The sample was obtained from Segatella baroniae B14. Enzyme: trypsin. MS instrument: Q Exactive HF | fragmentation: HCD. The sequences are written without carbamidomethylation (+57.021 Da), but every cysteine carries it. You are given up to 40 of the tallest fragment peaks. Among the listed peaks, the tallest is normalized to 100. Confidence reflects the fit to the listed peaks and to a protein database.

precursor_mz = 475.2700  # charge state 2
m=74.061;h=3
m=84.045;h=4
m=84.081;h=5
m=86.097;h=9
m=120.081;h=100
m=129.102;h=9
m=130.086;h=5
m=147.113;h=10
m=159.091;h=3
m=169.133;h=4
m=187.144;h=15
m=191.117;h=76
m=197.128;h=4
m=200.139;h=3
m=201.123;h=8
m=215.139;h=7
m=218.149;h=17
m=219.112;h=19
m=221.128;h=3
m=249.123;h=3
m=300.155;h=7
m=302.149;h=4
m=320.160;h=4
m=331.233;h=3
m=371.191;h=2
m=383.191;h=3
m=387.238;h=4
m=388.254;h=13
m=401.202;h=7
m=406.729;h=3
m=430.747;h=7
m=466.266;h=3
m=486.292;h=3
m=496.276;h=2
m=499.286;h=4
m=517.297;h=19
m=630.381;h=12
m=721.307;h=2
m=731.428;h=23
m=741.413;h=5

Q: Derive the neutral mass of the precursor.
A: Applying (m/z − 1.00728) × 2 yields 948.525 Da.

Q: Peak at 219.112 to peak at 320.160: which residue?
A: With a residue mass of 101.048, threonine (T) matches the gap of 101.048.

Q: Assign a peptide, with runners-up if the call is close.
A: AFTIEGIAK
Assignment confidence: 0.99

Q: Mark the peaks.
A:
| m/z | ion |
|---|---|
| 74.061 | Imm-T |
| 84.045 | Imm-E-18 |
| 84.081 | Imm-K-17 |
| 86.097 | Imm-L/I |
| 120.081 | Imm-F |
| 129.102 | y(1)-18 |
| 130.086 | y(1)-17 |
| 147.113 | y(1) |
| 187.144 | internal TI-28 |
| 191.117 | a(2) |
| 197.128 | internal TI-18 |
| 200.139 | y(2)-18 |
| 201.123 | y(2)-17 |
| 215.139 | internal TI |
| 218.149 | y(2) |
| 219.112 | b(2) |
| 221.128 | internal FT-28 |
| 249.123 | internal FT |
| 300.155 | internal IEG |
| 302.149 | b(3)-18 |
| 320.160 | b(3) |
| 331.233 | y(3) |
| 371.191 | internal EGIA |
| 388.254 | y(4) |
| 401.202 | internal TIEG |
| 430.747 | y(8)-18^2 |
| 466.266 | precursor-18^2 |
| 499.286 | y(5)-18 |
| 517.297 | y(5) |
| 630.381 | y(6) |
| 731.428 | y(7) |

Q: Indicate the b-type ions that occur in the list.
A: b2 and b3.

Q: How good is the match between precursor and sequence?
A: The m/z should be 475.2713 in theory, so the error is -2.7 ppm.

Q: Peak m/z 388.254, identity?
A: That's y(4) at m/z 388.254, in other words the last 4 residues (GIAK), charge 1+.